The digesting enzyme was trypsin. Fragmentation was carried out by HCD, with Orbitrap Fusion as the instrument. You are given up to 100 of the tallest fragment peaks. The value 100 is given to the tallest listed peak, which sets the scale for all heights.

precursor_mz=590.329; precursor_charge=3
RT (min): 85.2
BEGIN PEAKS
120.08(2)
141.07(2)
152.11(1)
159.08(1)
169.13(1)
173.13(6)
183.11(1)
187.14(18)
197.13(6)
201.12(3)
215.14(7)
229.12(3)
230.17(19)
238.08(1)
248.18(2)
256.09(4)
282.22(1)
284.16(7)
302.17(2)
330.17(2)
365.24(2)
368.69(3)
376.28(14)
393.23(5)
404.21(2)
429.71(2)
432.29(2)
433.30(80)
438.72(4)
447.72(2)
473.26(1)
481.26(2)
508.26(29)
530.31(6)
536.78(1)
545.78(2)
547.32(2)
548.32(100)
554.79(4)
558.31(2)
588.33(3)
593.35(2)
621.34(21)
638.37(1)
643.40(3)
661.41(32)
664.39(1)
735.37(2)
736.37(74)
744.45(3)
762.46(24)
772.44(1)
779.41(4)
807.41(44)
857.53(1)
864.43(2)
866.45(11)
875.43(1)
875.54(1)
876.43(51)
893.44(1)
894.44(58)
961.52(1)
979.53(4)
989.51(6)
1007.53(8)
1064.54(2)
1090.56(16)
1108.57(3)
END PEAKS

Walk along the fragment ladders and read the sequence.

Precursor m/z 590.329, charge 3+, neutral mass 1767.965 Da.

y series from the C-terminal end, starting value H2O + H+ (19.018):
y1 376.28: +357.26 = K(+229.16)
y2 433.30: +57.02 = G
y3 548.32: +115.02 = D
y4 661.41: +113.09 = L/I
y5 762.46: +101.05 = T
y6 875.54: +113.08 = L/I
How far from the last y ion to MH+? 893.43 = an unresolved gap

b series from the N-terminal end, starting value H+ (1.007):
b1 393.23: +392.22 = Y with the terminal +229.16
b2 508.26: +115.03 = D
b3 621.34: +113.08 = L/I
b4 736.37: +115.03 = D
b5 807.41: +71.04 = A
b6 894.44: +87.03 = S
b7 1007.53: +113.09 = L/I
b8 1108.57: +101.04 = T

This spectrum was matched to [TMT6plex]-YDIDASLTLDGK[TMT6plex], which has a computed mass of 1767.966 Da. The ladders do not distinguish L from I.

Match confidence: high
Labelled peaks: 376.28 = y1 | 433.30 = y2 | 548.32 = y3 | 661.41 = y4 | 762.46 = y5 | 875.54 = y6 | 393.23 = b1 | 508.26 = b2 | 621.34 = b3 | 736.37 = b4 | 807.41 = b5 | 894.44 = b6 | 1007.53 = b7 | 1108.57 = b8 | 530.31 = y3-H2O | 643.40 = y4-H2O | 744.45 = y5-H2O | 857.53 = y6-H2O | 876.43 = b6-H2O | 989.51 = b7-H2O | 1090.56 = b8-H2O | 365.24 = a1 | 593.35 = a3 | 779.41 = a5 | 866.45 = a6 | 979.53 = a7 | 141.07 = int AS-H2O | 159.08 = int AS | 173.13 = int SL-CO | 183.11 = int SL-H2O | 187.14 = int LT-CO | 197.13 = int LT-H2O | 201.12 = int SL | 215.14 = int LT | 229.12 = int DI | 284.16 = int SLT-H2O | 302.17 = int SLT | 330.17 = int TLD | 230.17 = whole tag